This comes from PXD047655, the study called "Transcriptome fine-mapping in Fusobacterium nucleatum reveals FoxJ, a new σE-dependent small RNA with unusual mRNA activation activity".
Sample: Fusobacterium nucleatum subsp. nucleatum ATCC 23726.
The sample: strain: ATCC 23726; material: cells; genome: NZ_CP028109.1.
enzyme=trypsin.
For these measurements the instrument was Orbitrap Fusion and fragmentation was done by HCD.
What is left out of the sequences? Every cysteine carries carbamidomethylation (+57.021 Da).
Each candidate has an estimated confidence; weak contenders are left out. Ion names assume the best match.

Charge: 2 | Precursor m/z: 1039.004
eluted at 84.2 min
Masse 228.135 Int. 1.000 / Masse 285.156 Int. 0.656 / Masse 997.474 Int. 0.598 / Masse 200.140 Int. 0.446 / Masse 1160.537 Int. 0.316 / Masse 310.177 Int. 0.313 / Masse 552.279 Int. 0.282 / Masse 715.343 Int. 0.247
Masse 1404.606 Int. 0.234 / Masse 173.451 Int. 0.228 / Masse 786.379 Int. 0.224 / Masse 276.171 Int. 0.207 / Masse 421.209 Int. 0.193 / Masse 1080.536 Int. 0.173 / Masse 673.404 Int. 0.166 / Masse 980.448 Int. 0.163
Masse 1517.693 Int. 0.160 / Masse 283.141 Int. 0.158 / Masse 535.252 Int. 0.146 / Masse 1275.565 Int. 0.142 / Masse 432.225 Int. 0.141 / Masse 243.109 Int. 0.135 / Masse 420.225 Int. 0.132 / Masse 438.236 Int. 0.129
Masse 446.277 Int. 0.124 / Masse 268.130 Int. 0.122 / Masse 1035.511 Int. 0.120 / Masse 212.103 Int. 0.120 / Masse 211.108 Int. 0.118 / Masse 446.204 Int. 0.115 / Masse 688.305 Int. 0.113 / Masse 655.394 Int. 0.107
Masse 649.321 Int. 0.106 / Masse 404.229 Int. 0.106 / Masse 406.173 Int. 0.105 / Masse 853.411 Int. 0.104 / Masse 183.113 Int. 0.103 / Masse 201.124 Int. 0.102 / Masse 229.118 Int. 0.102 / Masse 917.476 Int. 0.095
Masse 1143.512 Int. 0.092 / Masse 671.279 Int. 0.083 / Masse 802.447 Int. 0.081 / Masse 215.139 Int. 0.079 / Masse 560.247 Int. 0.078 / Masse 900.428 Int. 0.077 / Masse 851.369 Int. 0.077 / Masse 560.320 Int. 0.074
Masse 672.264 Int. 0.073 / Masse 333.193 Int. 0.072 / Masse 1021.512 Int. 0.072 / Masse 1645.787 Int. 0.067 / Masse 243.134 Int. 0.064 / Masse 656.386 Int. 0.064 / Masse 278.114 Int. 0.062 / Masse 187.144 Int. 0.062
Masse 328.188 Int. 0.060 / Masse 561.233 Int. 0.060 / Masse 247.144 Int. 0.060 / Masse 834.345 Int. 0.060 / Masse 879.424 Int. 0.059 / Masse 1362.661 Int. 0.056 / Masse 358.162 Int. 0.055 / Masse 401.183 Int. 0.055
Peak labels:
m/z 200.140: a2
m/z 211.108: b2-NH3
m/z 212.103: int(PN)
m/z 215.139: int(IE-CO)
m/z 228.135: b2
m/z 243.109: int(NQ)
m/z 243.134: int(IE)
m/z 268.130: b3-NH3
m/z 276.171: int(FK)
m/z 278.114: int(YN)
m/z 283.141: int(PNA)
m/z 285.156: b3
m/z 310.177: y2
m/z 333.193: int(GFK)
m/z 358.162: int(IED)
m/z 404.229: a4
m/z 406.173: int(YNQ)
m/z 420.225: y3-H2O
m/z 421.209: y3-NH3
m/z 432.225: b4
m/z 438.236: y3
m/z 446.204: int(YPNA)
m/z 446.277: int(LGFK)
m/z 535.252: y4-NH3
m/z 552.279: y4
m/z 560.247: int(PNAYN)
m/z 560.320: b5
m/z 655.394: b6-H2O
m/z 673.404: b6
m/z 688.305: int(PNAYNQ)
m/z 715.343: y5
m/z 786.379: y6
m/z 802.447: b7
m/z 900.428: y7
m/z 917.476: b8
m/z 980.448: y8-NH3
m/z 997.474: y8
m/z 1080.536: b9
m/z 1143.512: y9-NH3
m/z 1160.537: y9
m/z 1275.565: y10
m/z 1362.661: b12
m/z 1404.606: y11
m/z 1517.693: y12
m/z 1645.787: y13
Peptide call: NLGFKIEDYPNAYNQYK [99%]
Modifications: none
Chemical formula: C96H137N23O29
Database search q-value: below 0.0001
From protein: DegT/DnrJ/EryC1/StrS aminotransferase family protein (HMPREF0397_1958, D5RFH3)
Location: 366-382
Precursor neutral mass: 2075.993 Da
Order not fixed by the main ion series: N1-L2, Y16-K17